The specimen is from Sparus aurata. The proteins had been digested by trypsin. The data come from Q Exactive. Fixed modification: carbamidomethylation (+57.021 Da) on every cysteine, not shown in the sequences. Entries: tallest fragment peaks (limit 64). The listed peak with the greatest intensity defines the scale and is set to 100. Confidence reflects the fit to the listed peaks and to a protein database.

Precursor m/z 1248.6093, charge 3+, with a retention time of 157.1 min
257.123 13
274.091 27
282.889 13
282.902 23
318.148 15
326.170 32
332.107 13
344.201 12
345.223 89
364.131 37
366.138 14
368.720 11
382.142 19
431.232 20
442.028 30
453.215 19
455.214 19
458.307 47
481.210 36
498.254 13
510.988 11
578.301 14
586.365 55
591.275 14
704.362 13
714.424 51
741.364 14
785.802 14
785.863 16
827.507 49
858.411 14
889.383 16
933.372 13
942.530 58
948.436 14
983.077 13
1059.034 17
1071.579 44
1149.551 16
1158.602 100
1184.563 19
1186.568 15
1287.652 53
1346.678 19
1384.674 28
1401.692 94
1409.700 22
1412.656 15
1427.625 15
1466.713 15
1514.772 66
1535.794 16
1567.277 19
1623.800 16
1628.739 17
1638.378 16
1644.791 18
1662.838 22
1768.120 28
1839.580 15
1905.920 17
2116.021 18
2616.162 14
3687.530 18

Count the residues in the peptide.
33 residues in total.

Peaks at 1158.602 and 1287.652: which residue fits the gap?
Gap: 129.050 | Match: glutamate (E) | Residue mass: 129.043

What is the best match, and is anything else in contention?
YSMVLFTGGDLLEDSPIDEFLNESEDLQQLVAR (high, 99%)

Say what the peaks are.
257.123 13 internal QQ
274.091 27 unassigned
282.889 13 unassigned
282.902 23 unassigned
318.148 15 internal SMV
326.170 32 internal PID
332.107 13 internal EDS
344.201 12 internal MVL
345.223 89 y3
364.131 37 b3-H2O
366.138 14 unassigned
368.720 11 unassigned
382.142 19 b3
431.232 20 internal SMVL
442.028 30 unassigned
453.215 19 a4
455.214 19 internal PIDE
458.307 47 y4
481.210 36 b4
498.254 13 unassigned
510.988 11 unassigned
578.301 14 unassigned
586.365 55 y5
591.275 14 unassigned
704.362 13 unassigned
714.424 51 y6
741.364 14 b6
785.802 14 unassigned
785.863 16 unassigned
827.507 49 y7
858.411 14 unassigned
889.383 16 unassigned
933.372 13 unassigned
942.530 58 y8
948.436 14 unassigned
983.077 13 unassigned
1059.034 17 unassigned
1071.579 44 y9
1149.551 16 unassigned
1158.602 100 y10
1184.563 19 b11
1186.568 15 unassigned
1287.652 53 y11
1346.678 19 unassigned
1384.674 28 y12-NH3
1401.692 94 y12
1409.700 22 unassigned
1412.656 15 unassigned
1427.625 15 unassigned
1466.713 15 unassigned
1514.772 66 y13
1535.794 16 unassigned
1567.277 19 unassigned
1623.800 16 y29-NH3++
1628.739 17 b15
1638.378 16 unassigned
1644.791 18 unassigned
1662.838 22 unassigned
1768.120 28 unassigned
1839.580 15 unassigned
1905.920 17 y16
2116.021 18 unassigned
2616.162 14 unassigned
3687.530 18 unassigned

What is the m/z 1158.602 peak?
m/z 1158.602 is identified as y10, representing the last 10 residues (SEDLQQLVAR), charge 1+.

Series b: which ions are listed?
b3, b4, b6, b11 and b15.

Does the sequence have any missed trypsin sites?
It has none.

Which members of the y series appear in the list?
y3, y4, y5, y6, y7, y8, y9, y10, y11, y12, y13 and y16.